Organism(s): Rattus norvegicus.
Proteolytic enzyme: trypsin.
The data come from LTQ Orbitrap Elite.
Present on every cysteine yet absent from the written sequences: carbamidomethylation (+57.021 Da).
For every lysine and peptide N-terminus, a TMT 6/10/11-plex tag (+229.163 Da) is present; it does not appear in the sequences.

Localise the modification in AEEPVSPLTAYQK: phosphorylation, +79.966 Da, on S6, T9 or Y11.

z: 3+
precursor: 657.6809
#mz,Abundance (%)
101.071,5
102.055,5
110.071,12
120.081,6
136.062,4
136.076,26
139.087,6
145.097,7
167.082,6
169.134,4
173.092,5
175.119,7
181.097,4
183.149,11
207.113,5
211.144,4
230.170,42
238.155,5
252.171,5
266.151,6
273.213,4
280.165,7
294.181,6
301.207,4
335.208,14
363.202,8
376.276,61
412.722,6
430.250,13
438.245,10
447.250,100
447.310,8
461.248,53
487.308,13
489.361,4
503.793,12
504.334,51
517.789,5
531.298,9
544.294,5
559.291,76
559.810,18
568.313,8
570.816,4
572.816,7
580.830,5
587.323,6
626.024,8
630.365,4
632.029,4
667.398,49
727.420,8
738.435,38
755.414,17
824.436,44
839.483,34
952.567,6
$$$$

The modification resides on S6; written in full, AEEPVS(ph)PLTAYQK. The assignment to S6 agrees with y5 at 839.483 and y6 at 952.567, while the assignment to T9 does not. y3 at 667.398, y4 at 738.435 and y5 at 839.483 can be explained by S6 but not by Y11.

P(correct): 99%
Labelled peaks: y1 376.276, y2 504.334, y3 667.398, y4 738.435, y5 839.483, y6 952.567, b1 301.207, b2 430.250, b3 559.291, b5 755.414, y2-NH3 487.308, b6-H3PO4 824.436, a1 273.213, a3 531.298, a5 727.420, TA-CO internal 145.097, TA internal 173.092, PL-CO internal 183.149, PL internal 211.144, immonium Q 101.071, immonium E 102.055, immonium Y 136.076, tag ion 230.170